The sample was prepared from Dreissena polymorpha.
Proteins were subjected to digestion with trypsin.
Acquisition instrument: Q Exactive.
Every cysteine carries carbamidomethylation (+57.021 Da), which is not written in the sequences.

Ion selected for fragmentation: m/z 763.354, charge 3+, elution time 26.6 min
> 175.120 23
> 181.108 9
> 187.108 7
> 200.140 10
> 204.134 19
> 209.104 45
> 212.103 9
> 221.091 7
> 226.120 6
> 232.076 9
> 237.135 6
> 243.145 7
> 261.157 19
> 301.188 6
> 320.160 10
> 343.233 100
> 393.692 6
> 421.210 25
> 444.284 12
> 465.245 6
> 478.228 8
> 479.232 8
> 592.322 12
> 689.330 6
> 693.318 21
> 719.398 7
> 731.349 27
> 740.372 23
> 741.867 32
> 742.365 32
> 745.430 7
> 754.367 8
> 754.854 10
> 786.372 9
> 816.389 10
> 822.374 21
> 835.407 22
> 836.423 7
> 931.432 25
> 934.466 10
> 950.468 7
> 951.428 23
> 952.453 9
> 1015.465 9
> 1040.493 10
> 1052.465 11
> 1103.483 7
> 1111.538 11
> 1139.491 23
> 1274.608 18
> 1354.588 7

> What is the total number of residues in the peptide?
Length: 20 residues.

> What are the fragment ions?
- y(1), 175.120
- b(2), 237.135
- y(4), 478.228
- b(4), 479.232
- b(5), 592.322
- y(6), 693.318
- y(7), 822.374
- b(7), 835.407
- b(8), 934.466
- y(9), 1052.465
- y(10), 1139.491
- y(12), 1354.588

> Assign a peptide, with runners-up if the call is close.
VHQNIQDVSQSTEESQSTDR (99%)

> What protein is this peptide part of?
Protein transport protein sec16 (DPMN_070309, A0A9D3Z2X7), residues 204 to 223.

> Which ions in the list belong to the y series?
y1, y4, y6, y7, y9, y10 and y12.

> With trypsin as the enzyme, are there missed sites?
None were missed.

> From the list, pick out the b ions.
b2, b4, b5, b7 and b8.